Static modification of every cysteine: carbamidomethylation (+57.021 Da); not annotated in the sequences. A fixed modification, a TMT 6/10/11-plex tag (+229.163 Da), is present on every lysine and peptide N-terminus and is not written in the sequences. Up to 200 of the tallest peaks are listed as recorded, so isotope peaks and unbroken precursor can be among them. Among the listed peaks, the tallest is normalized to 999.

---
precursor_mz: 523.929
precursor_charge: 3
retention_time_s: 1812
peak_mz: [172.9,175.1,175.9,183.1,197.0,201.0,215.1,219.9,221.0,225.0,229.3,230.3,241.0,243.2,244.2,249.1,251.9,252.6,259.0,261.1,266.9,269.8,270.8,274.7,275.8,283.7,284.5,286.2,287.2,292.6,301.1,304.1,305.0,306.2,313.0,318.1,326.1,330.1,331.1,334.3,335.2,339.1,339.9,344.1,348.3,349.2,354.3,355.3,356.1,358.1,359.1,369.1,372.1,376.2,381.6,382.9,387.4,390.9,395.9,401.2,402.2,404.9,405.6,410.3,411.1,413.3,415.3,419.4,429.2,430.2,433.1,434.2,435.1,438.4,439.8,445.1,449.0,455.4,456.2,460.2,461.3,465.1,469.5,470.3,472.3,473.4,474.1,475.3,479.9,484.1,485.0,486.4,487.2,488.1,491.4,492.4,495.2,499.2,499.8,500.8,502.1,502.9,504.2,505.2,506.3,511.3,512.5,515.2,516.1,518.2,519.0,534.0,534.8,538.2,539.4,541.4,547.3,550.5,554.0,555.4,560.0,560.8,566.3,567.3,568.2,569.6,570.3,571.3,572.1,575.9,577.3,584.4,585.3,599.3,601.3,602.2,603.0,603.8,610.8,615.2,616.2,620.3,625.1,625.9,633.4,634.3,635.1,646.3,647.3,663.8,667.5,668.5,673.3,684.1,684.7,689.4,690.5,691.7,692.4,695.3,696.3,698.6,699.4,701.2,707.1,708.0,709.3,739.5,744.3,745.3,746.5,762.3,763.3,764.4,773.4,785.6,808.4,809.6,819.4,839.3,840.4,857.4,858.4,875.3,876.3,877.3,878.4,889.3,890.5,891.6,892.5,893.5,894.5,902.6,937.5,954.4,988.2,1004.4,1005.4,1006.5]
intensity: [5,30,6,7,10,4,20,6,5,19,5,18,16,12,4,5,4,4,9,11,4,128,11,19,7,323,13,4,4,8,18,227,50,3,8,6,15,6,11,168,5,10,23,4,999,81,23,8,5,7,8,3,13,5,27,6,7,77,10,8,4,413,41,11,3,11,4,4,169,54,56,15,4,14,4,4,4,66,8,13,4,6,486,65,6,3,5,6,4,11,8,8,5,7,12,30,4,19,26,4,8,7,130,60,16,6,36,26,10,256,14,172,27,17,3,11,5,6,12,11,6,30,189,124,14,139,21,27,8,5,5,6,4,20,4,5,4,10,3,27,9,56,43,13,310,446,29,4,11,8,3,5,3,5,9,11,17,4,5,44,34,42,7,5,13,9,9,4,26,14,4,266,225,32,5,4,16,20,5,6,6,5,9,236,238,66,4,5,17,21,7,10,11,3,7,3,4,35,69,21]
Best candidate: AQHELEEAEER
Probability: 0.99
Also possible: -
Modified residues: only the fixed ones | Molecular formula: C62[13C]4H105N18[15N]O25 | Calculated mass: 1568.7634 Da | Explained intensity: 62% | Bonds covered: 9 of 10 | Protein match: Myosin-3 (Myh3, P13541) | Residues: 1900-1910 | Taxon: Mus musculus | Neutral mass: 1568.765 Da
Fragment matches: 175.1 y1+ | 283.7 b3++ | 304.1 y2+ | 348.3 b4++ | 381.6 y6++ | 404.9 b5++ | 429.2 b2+ | 430.2 b2+ isotope | 433.1 y3+ | 434.2 y3+ isotope | 469.5 b6++ | 504.2 y4+ | 518.2 p-H2O+++ | 534.0 b7++ | 566.3 b3+ | 569.6 b8++ | 571.3 y9++ | 615.2 y5-H2O+ | 616.2 y5-H2O+ isotope | 633.4 y5+ | 634.3 b9++ | 695.3 b4+ | 744.3 y6-H2O+ | 745.3 y6-H2O+ isotope | 762.3 y6+ | 875.3 y7+ | 1004.4 y8+

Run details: The sample under study is from Mus musculus. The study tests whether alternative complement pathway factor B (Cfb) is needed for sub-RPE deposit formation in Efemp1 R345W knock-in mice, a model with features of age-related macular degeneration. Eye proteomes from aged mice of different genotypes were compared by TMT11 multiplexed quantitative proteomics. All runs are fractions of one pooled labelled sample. Enzymatic digestion was performed using trypsin. Mass spectrometer Orbitrap Fusion Lumos, fragmentation CID. The fragment scans are low resolution (about ±0.5 m/z).